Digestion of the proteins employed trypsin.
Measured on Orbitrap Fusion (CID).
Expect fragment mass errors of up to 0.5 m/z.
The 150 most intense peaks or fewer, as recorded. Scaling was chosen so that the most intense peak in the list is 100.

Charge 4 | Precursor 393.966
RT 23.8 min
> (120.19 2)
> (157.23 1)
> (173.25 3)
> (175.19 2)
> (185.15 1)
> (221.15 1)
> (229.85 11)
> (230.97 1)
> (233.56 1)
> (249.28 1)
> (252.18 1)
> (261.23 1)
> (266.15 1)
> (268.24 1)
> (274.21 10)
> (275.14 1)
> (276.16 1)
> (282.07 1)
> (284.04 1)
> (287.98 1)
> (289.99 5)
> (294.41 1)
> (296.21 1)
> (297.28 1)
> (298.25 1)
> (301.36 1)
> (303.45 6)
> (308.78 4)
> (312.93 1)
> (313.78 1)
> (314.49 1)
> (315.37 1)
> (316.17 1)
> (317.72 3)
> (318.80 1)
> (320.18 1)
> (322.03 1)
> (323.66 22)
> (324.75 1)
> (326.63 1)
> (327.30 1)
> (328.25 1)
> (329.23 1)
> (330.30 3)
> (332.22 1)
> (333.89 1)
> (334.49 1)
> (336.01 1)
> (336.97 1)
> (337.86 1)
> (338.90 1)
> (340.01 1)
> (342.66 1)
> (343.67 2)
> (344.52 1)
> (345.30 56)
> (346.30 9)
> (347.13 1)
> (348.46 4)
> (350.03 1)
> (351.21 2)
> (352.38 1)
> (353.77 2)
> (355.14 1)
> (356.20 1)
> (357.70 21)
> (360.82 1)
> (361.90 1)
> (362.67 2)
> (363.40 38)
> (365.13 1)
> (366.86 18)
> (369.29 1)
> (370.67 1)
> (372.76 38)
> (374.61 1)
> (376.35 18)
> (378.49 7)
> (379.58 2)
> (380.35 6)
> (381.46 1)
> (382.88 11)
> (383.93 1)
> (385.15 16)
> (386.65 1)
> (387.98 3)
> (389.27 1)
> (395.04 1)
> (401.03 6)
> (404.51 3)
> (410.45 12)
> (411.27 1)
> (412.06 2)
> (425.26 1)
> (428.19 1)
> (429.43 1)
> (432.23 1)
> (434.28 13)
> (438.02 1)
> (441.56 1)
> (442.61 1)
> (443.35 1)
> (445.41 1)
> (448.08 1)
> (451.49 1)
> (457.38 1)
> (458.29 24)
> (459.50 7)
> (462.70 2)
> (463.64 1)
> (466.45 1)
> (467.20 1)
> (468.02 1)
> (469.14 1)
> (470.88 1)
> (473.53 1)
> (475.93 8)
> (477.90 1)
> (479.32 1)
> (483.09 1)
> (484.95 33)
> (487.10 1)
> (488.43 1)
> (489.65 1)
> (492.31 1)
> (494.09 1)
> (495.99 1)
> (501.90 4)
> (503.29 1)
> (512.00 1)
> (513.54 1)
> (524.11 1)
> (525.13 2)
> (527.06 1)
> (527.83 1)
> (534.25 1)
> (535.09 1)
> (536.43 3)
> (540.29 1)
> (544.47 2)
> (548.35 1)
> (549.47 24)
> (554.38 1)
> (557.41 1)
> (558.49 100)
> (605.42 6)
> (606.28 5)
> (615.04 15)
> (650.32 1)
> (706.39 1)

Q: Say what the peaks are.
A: y1 = 175.19 | y2 = 274.21 | y3 = 345.30 | y4 = 458.29 | y4^2+ = 229.85 | y5 = 605.42 | y5^2+ = 303.45 | y6^2+ = 353.77 | b6^2+ = 484.95 | b6^3+ = 323.66 | b7^2+ = 558.49 | b7^3+ = 372.76 | b8^2+ = 615.04 | b7-18^2+ = 549.47 | b5^2+ or b9^3+ = 434.28 | immonium F = 120.19

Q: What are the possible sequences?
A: [TMT6plex]-NRDHDTFLAVR, confident

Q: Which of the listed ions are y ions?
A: y1, y2, y3, y4, y5 and y6.

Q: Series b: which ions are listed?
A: b6, b7 and b8.

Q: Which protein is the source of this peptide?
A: Vesicular integral-membrane protein VIP36 (LMAN2, Q12907), residues 208 to 218.